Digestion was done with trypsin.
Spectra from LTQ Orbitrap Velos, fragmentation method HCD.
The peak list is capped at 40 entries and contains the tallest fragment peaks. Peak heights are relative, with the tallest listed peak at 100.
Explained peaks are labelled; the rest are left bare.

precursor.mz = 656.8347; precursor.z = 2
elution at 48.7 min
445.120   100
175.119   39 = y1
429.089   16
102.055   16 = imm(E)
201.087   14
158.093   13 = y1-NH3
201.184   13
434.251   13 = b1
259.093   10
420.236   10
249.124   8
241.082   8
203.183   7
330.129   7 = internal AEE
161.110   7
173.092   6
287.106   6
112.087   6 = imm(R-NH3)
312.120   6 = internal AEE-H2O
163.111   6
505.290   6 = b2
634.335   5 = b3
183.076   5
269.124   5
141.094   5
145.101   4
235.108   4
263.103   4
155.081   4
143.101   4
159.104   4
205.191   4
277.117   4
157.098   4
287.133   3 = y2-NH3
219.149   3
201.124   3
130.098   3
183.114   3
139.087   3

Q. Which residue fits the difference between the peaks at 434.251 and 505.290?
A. The gap amounts to 71.039; the matching residue is alanine (A) at residue mass 71.037.

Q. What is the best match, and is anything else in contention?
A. {"(+304.21)-EAEEVFER": "99%"}

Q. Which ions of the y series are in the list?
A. y1.

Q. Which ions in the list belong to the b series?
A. b1, b2 and b3.